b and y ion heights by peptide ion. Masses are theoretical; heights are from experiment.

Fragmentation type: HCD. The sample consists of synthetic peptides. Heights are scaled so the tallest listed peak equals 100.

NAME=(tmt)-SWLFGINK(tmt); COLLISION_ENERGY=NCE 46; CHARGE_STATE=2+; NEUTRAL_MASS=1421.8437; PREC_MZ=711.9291
        Mass        Abund          Ion
======================================
    317.2022          100           b1
    376.2757           25           y1
    490.3187           29           y2
    503.2816           77           b2
    603.4027            8           y3
    616.3656           44           b3
    660.4242           20           y4
    763.4340           20           b4
    807.4926           16           y5
    820.4555           24           b5
    920.5767            4           y6
    933.5396            2           b6
   1106.6560            1           y7

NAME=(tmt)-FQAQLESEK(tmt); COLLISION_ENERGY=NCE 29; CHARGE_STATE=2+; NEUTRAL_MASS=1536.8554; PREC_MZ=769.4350
        Mass        Abund          Ion
======================================
    376.2757           82           y1
    377.2386           75           b1
    505.2972           87           b2
    576.3343           58           b3
    592.3503          100           y3
    704.3929           60           b4
    721.3929           59           y4
    817.4769           47           b5
    834.4770           54           y5
    946.5195           70           b6
    962.5356           50           y6
   1033.5728           76           y7
   1161.6312           65           y8
   1162.5941           54           b8

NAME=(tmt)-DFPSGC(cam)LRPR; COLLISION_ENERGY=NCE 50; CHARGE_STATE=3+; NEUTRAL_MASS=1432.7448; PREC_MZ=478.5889
        Mass        Abund          Ion
======================================
    175.1190           32           y1
    271.1821            2        y4 2+
    272.1717           23           y2
    345.1971          100           b1
    423.2242            2        y7 2+
    471.7505            3        y8 2+
    492.2656           39           b2
    545.2847            1        y9 2+
    589.3184            2           b3
    676.3503            2           b4
    733.3718            2           b5
    845.4410            2           y7

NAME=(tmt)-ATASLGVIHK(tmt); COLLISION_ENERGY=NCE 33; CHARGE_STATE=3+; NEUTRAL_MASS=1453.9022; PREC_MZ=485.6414
        Mass        Abund          Ion
======================================
    257.1710           80        y2 2+
    301.2073            3           b1
    313.7130           30        y3 2+
    363.2472            4        y4 2+
    376.2757           63           y1
    391.7579            7        y5 2+
    402.2550            3           b2
    473.2921            7           b3
    513.3347          100           y2
    540.3242            5        b9 2+
    560.3242           26           b4
    577.8584            1        y9 2+
    626.4187           28           y3
    673.4082           10           b5
    725.4871            2           y4
    730.4297           80           b6
    782.5086            6           y5
    829.4981           52           b7
    942.5822           15           b8

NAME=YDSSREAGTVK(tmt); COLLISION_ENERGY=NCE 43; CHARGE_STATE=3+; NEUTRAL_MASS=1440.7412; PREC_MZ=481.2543
        Mass        Abund          Ion
======================================
    279.0975           12           b2
    376.2757          100           y1
    475.3441           40           y2
    538.8167            7        y8 2+
    576.3918            9           y3
    582.3327           59        y9 2+
    609.2627            5           b5
    633.4133           21           y4
    639.8462           32       y10 2+
    704.4504           10           y5
    833.4930            5           y6
    866.3639            4           b8

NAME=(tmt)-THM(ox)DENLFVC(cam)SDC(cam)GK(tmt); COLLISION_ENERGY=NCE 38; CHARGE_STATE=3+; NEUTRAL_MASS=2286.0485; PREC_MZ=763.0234
        Mass        Abund          Ion
======================================
    234.6420            2        b2 2+
    297.1676            2        y3 2+
    308.1597            4        b3 2+
    331.2179            2           b1
    365.6732           15        b4 2+
    376.2757            7           y1
    398.1971            5        y5 2+
    430.1945           18        b5 2+
    433.2972           19           y2
    468.2768           11           b2
    478.2124            7        y6 2+
    487.2160          100        b6 2+
    543.7580           34        b7 2+
    593.3278           21           y3
    615.3122            2           b3
    617.2922            1        b8 2+
    708.3548            9           y4
    730.3391            2           b4
    795.3868           15           y5
    859.3817            2           b5
    955.4175           15           y6
    973.4247            5           b6
   1054.4858            7           y7
   1086.5087            2           b7
   1201.5543            2           y8
   1233.5771            1           b8

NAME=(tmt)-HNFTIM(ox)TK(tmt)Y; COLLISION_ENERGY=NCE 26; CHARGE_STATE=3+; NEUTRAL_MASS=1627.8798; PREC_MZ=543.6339
        Mass        Abund          Ion
======================================
    182.0812            8           y1
    241.1397            8        b2 2+
    314.6739           37        b3 2+
    365.1977           76        b4 2+
    367.2291           10           b1
    394.2147           14        y4 2+
    421.7397           21        b5 2+
    450.7567           10        y5 2+
    481.2720           21           b2
    495.2574           34        b6 2+
    539.3391           42           y2
    545.7812            4        b7 2+
    628.3405           28           b3
    640.3867           86           y3
    729.3881           74           b4
    787.4221          100           y4
    842.4722           33           b5
    900.5062           27           y5
    989.5076            2           b6
   1001.5539            8           y6

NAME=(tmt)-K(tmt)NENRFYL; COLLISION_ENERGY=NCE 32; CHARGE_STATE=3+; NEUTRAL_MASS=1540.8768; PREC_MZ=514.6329
        Mass        Abund          Ion
======================================
    132.1019           27           y1
    294.2177           47        b1 2+
    295.1652           33           y2
    351.2392           27        b2 2+
    415.7604          100        b3 2+
    472.7819           40        b4 2+
    550.8325           13        b5 2+
    712.3777           40           y5
    955.4632           13           y7

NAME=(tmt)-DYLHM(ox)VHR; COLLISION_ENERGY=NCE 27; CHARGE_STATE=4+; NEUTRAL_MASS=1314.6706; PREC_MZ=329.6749
        Mass        Abund          Ion
======================================
    156.5926            4        y2 2+
    175.1190           19           y1
    206.1268            2        y3 2+
    232.4517            3        y5 3+
    270.1464            1        y6 3+
    279.6445            2        y4 2+
    312.1779           18           y2
    345.1971          100           b1
    348.1739           27        y5 2+
    379.7054            6        b4 2+
    404.7160            4        y6 2+
    411.2463           19           y3
    453.2231            1        b5 2+
    508.2605           63           b2
    558.2817            7           y4
    621.3445           10           b3

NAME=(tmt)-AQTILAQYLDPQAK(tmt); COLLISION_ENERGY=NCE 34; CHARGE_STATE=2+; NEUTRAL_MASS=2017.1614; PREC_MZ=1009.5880
        Mass        Abund          Ion
======================================
    301.2073            9           b1
    376.2757           19           y1
    429.2659            6           b2
    447.3128            8           y2
    530.3136           17           b3
    643.3976           20           b4
    672.4242          100           y4
    756.4817           19           b5
    787.4511            9           y5
    827.5188           18           b6
    900.5352            5           y6
    955.5774           12           b7
   1063.5985            6           y7
   1191.6571            7           y8
   1262.6942            6           y9
   1346.7517           33          b10
   1375.7783            5          y10

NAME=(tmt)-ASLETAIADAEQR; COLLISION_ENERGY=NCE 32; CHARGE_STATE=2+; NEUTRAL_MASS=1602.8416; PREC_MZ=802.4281
        Mass        Abund          Ion
======================================
    175.1190           21           y1
    301.2073           26           b1
    303.1775           55           y2
    388.2393           19           b2
    432.2201            3           y3
    501.3234           15           b3
    503.2572          100           y4
    618.2842            6           y5
    630.3660           29           b4
    689.3213            9           y6
    731.4137           18           b5
    873.4424           11           y8
    915.5349           27           b7
    974.4902           21           y9
    986.5720           12           b8
   1101.5989           56           b9
   1103.5327           15          y10
   1172.6360            8          b10
   1216.6168            9          y11
   1301.6786           19          b11
   1303.6488           23          y12
   1429.7372            7          b12

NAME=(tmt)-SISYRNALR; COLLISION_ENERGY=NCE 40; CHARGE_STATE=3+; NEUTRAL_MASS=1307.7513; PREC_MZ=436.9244
        Mass        Abund          Ion
======================================
    175.1190          100           y1
    288.2030           13           y2
    315.1957            4        y5 2+
    317.2022           37           b1
    359.2401           18           y3
    396.7274            5        y6 2+
    418.7450           29        b5 2+
    430.2863           47           b2
    440.2434           11        y7 2+
    473.2831           47           y4
    475.7665           48        b6 2+
    496.7854           11        y8 2+
    511.2850           30        b7 2+
    517.3184           60           b3
    567.8271           15        b8 2+
    680.3817            8           b4
    950.5257            2           b6

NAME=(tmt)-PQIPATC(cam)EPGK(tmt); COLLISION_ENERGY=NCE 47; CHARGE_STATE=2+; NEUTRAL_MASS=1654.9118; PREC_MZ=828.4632
        Mass        Abund          Ion
======================================
    327.2230            5           b1
    376.2757           16           y1
    433.2972            7           y2
    455.2816          100           b2
    530.3500           42           y3
    568.3656           13           b3
    659.3926            3           y4
    665.4184            1           b4
    736.4555            2           b5
    819.4232            2           y5
    920.4709            1           y6
   1088.5608            2           y8